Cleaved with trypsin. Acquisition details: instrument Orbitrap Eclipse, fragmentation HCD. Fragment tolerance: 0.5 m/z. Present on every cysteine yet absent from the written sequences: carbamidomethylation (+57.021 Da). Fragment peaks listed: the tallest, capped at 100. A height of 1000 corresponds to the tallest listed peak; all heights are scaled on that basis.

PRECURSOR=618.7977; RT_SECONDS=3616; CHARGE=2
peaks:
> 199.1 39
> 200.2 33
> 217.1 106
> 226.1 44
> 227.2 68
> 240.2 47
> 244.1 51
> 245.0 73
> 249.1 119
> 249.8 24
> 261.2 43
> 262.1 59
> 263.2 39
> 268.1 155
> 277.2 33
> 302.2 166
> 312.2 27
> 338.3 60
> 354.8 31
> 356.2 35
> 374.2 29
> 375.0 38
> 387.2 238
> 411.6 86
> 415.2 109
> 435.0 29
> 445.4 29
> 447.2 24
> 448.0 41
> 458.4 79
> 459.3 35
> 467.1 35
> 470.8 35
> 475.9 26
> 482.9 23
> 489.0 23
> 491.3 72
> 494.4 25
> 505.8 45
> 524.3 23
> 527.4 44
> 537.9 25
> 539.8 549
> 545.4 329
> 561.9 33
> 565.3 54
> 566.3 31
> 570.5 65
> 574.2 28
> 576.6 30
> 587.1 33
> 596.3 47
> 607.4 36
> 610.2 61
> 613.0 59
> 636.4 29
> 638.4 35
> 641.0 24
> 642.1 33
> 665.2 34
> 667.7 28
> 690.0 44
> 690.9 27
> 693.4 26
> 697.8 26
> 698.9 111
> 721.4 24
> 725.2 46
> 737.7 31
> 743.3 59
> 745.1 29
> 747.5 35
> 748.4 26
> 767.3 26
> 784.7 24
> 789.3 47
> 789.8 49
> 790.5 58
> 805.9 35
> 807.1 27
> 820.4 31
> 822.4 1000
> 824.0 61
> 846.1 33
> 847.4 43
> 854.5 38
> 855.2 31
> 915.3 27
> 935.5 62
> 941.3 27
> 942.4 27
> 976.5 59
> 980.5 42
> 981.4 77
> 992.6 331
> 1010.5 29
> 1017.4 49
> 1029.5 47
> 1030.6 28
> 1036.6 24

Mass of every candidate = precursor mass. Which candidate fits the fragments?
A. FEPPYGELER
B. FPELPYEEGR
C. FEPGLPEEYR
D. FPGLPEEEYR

D, which is FPGLPEEEYR. Number of matched b and y ions: 7 for A, 5 for B, 9 for C and 13 for D.

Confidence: 99%
Matched peaks: a2 (217.1) | b2-18 (227.2) | b3 (302.2) | y2 (338.3) | a4 (387.2) | y6^2 (411.6) | b4 (415.2) | y9^2 (545.4) | y4 (596.3) | y6 (822.4) | y7 (935.5) | y8 (992.6)